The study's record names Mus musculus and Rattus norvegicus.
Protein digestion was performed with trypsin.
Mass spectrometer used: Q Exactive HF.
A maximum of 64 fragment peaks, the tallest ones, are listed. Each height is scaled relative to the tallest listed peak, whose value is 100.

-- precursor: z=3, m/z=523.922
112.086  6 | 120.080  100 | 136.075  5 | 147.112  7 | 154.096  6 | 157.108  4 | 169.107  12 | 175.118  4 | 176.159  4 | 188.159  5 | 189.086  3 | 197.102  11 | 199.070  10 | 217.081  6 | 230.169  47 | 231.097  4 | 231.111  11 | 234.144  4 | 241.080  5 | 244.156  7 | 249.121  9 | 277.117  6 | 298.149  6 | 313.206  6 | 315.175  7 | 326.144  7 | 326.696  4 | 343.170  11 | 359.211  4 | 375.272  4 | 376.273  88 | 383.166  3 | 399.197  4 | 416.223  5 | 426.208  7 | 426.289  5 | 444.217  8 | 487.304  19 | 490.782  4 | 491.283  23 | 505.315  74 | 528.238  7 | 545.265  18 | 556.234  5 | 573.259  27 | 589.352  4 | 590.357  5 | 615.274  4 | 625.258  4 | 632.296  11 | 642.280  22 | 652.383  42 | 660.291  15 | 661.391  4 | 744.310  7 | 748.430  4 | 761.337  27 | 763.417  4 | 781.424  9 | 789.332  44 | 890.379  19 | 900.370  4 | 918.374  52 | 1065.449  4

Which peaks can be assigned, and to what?
* 376.273 = y1 +K[TMT6plex]
* 505.315 = y2 +E
* 652.383 = y3 +F
* 326.696 = y3++
* 781.424 = y4 +E
* 343.170 = b3 +RGE
* 444.217 = b4 +T
* 573.259 = b5 +E
* 660.291 = b6 +S
* 789.332 = b7 +E
* 918.374 = b8 +E
* 1065.449 = b9 +F
* 487.304 = y2-H2O
* 244.156 = y2-H2O++
* 763.417 = y4-H2O
* 197.102 = b2-NH3
* 326.144 = b3-NH3
* 426.208 = b4-H2O
* 556.234 = b5-NH3
* 642.280 = b6-H2O
* 900.370 = b8-H2O
* 315.175 = a3
* 416.223 = a4
* 545.265 = a5
* 632.296 = a6
* 761.337 = a7
* 890.379 = a8
* 189.086 = int ES-CO
* 199.070 = int ES-H2O
* 217.081 = int ES
* 231.097 = int ET
* 249.121 = int EF-CO
* 277.117 = int EF
* 112.086 = Imm-R-NH3
* 120.080 = Imm-F
* 230.169 = tag ion

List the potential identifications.
RGETESEEFEK[TMT6plex]
Confidence: 0.99